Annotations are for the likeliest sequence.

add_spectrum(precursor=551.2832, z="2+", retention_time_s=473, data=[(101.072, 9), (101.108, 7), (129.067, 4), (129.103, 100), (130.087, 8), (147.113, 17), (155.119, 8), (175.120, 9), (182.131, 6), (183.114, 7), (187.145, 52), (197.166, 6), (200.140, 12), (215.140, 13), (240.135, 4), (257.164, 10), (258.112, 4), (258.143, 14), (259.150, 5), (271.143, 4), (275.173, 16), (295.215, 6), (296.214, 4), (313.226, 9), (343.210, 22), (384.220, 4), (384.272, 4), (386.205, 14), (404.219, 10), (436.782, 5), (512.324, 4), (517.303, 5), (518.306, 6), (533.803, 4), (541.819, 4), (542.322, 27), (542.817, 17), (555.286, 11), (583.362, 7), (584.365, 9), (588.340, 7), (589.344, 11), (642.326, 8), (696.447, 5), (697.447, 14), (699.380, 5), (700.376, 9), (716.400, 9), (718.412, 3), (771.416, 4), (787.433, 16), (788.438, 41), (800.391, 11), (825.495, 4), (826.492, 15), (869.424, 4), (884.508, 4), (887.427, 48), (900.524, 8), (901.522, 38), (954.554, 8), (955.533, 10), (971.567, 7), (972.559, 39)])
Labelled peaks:
175.120: y1 +R
343.210: y3 +PA
555.286: y5 +PD
642.326: y6 +S
800.391: y8 +GT
887.427: y9 +S
215.140: b2 +TL
187.145: a2
Sequences that fit:
1) TLSGTSPDPAR: 99%
Chemical formula: C45H76N14O18
Explained intensity: 21%
Cleavages seen: 6 of 10
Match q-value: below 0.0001
From protein: ABC transporter (DEACI_1573, A0A8S0W3F8)
Taxon: Acididesulfobacillus acetoxydans
Order not shown by the fragments: T1-L2, G4-T5, P7-D8, P9-A10
Apparently also in the isolation window: KAIAQAIEQK [z=2] - y1 147.113, b2 200.140, y2 275.173, b3 313.226, y3 404.219, b5 512.324, y4 517.303, b6 583.362, y5 588.340, b7 696.447, y6 716.400, y7 787.433, y8 900.524

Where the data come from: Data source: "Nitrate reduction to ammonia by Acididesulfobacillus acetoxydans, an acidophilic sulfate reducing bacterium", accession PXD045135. Taxonomy: Acididesulfobacillus acetoxydans. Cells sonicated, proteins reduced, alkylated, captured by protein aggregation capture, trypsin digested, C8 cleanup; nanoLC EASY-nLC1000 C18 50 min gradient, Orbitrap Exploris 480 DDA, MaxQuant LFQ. Peptides were generated by digestion with trypsin. Measured on Orbitrap Exploris 480 (HCD).